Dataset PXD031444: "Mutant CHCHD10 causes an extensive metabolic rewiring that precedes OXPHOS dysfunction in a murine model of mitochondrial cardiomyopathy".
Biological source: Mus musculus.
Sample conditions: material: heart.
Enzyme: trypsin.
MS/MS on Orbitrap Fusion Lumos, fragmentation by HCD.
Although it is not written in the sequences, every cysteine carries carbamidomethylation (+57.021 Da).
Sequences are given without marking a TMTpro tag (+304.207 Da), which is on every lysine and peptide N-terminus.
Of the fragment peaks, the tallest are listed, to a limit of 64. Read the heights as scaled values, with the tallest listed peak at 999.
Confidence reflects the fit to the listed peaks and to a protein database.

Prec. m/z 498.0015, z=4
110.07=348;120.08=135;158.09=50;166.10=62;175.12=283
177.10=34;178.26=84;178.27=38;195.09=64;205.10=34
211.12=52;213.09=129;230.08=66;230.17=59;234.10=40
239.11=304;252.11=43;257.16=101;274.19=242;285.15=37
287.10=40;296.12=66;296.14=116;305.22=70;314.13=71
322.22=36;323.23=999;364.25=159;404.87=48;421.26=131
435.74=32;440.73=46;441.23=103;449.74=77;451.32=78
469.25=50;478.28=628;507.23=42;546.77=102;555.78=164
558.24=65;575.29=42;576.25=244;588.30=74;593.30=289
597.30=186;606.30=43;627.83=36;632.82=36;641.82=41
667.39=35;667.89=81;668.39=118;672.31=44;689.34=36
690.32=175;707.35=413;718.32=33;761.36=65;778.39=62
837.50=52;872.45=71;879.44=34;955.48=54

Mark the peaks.
| m/z | ion |
|---|---|
| 175.12 | y(1) |
| 274.19 | y(2) |
| 421.26 | y(3) |
| 478.28 | y(4) |
| 593.30 | y(5) |
| 707.35 | y(6) |
| 778.39 | y(7) |
| 879.44 | y(8) |
| 449.74 | b(6)(2+) |
| 555.78 | b(8)(2+) |
| 606.30 | b(9)(2+) |
| 641.82 | b(10)(2+) |
| 158.09 | y(1)-NH3 |
| 257.16 | y(2)-NH3 |
| 575.29 | y(5)-H2O |
| 689.34 | y(6)-H2O |
| 690.32 | y(6)-NH3 |
| 761.36 | y(7)-NH3 |
| 440.73 | b(6)-H2O(2+) |
| 441.23 | b(6)-NH3(2+) |
| 546.77 | b(8)-H2O(2+) |
| 597.30 | b(9)-H2O(2+) |
| 632.82 | b(10)-H2O(2+) |
| 177.10 | internal GF-CO |
| 205.10 | internal GF |
| 213.09 | internal PD |
| 230.08 | internal ND |
| 287.10 | internal NDG |
| 296.12 | internal PDT-H2O |
| 314.13 | internal PDT |
| 110.07 | immonium H |
| 120.08 | immonium F |
| 305.22 | cleaved tag |

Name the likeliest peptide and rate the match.
HTGPNSPDTANDGFVR
Certainty: 99%
Alternative assignments: none in contention

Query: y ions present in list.
y1, y2, y3, y4, y5, y6, y7 and y8.